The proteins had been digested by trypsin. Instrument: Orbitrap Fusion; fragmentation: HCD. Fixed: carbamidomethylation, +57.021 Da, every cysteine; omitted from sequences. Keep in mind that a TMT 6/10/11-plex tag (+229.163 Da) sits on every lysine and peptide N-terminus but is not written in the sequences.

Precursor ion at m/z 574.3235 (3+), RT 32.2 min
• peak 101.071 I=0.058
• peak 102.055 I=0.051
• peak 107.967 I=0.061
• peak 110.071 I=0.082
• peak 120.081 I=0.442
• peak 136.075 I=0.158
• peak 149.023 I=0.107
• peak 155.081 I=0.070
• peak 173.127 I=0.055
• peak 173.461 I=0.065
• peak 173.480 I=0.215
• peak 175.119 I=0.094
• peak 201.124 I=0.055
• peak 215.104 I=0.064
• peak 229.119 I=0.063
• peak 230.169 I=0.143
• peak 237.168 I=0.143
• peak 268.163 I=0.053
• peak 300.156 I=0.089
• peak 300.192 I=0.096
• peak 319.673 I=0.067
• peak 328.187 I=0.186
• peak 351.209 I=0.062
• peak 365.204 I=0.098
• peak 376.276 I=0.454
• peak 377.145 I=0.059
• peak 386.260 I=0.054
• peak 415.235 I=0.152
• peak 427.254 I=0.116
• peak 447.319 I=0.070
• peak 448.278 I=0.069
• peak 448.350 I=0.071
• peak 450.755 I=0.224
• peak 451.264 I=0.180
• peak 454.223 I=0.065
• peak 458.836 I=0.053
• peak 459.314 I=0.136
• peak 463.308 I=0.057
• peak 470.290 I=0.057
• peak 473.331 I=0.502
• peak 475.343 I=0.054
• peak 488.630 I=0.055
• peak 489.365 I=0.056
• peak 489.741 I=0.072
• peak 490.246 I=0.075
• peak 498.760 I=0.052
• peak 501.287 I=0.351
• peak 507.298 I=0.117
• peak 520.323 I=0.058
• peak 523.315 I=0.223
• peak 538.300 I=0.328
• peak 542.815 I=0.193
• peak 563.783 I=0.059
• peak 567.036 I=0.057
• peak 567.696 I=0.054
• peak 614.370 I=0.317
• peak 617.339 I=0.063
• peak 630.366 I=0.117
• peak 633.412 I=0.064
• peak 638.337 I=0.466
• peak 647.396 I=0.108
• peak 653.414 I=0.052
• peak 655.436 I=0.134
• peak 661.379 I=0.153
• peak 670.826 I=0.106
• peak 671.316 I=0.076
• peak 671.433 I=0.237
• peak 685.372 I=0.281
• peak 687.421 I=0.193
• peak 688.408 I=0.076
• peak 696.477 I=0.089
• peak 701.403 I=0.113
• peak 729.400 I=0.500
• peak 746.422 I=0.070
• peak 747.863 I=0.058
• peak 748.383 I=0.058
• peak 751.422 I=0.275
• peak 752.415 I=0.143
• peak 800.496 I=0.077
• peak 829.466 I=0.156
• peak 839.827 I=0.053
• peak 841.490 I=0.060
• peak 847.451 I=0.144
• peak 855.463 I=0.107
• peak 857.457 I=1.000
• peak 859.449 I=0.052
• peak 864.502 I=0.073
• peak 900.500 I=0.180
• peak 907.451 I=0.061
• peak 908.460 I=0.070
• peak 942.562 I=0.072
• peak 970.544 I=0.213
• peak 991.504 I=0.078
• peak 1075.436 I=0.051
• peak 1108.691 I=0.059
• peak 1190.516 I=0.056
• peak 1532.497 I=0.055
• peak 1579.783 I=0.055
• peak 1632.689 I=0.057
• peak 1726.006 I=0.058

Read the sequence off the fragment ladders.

Precursor m/z = 574.3235, charge = 3+, neutral mass = 1719.949 Da.

y series read C-terminus first; origin at water plus a proton (19.018):
y1 376.276: +357.258 = K(+229.16)
y2 523.315: +147.039 = M(+15.99)
y3 638.337: +115.022 = D
y4 751.422: +113.085 = L/I
y5 864.502: +113.080 = L/I
MH+ - last y ion: 856.45 = a gap (residues unknown)

b series | from N-terminus | start H+ (1.007):
b ion 386.260: +385.253 = a gap that may be R, or G + V, after taking off the terminal +229.16 (this step gives no order)
b ion 501.287: +115.027 = D
b ion 614.370: +113.083 = L/I
b ion 729.400: +115.030 = D
b ion 857.457: +128.057 = Q
b ion 970.544: +113.087 = L/I

So far the sequence reads {385.253}DLDQLLDM[Oxidation]K, with masses in place of the unread parts. Each L may be isoleucine.

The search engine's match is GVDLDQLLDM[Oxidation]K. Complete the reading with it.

385.253: [TMT6plex]-GV, 385.253 by calculation
Peptide mass: 1719.948 Da (calculated).

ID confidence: firm
Assigned peaks:
101.07	imm(Q)
230.17	intact tag
319.67	y3(2+)
328.19	int(VDL)
376.28	y1
386.26	b2
459.31	y2-CH4SO
501.29	b3
523.32	y2
614.37	b4
638.34	y3
687.42	y4-CH4SO
701.40	a5
729.40	b5
751.42	y4
829.47	a6
857.46	b6
864.50	y5
970.54	b7